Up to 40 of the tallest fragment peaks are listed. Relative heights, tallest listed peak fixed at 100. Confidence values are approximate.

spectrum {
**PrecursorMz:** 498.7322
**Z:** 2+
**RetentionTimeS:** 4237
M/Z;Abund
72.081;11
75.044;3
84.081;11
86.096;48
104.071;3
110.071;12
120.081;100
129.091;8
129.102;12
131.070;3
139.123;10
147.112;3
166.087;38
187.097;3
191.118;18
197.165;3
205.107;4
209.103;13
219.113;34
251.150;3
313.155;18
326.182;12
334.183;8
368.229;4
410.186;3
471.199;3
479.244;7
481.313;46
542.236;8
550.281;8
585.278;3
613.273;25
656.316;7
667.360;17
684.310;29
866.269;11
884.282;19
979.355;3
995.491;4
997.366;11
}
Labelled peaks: 166.087 is y1 | 313.155 is y2 | 209.103 is b2 | 471.199 is b4 | 542.236 is b5 | 613.273 is b6 | 684.310 is b7 | 585.278 is a6 | 656.316 is a7 | 191.118 is int(AF-CO) | 219.113 is int(AF) | 110.071 is H immonium | 120.081 is F immonium
Candidates:
1) HAFDAAAFF, confident
Modifications: none; Formula: C49H61N11O12; Precursor error: -0.3 ppm; Explained intensity: 53%; Bond coverage: 6 of 8; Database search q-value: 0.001; Protein's organism: Homo sapiens

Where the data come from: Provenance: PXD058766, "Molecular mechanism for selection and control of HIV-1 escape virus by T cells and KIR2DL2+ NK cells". The study covers Homo sapiens and Human immunodeficiency virus 1. Conditions of this sample: strain: CD4.221-C*12:02; material: B lymphoblastoid cells; treatment: HIV-1 NL4-3 PolV472A infection; genotype: virus Pol V472A mutant; time: 3 days post infection; extract: HLA class I peptides (W6/32 immunoprecipitation); fraction: even fraction pool. The peptides under study were measured in the absence of a protease digestion step. Recorded on Q Exactive HF.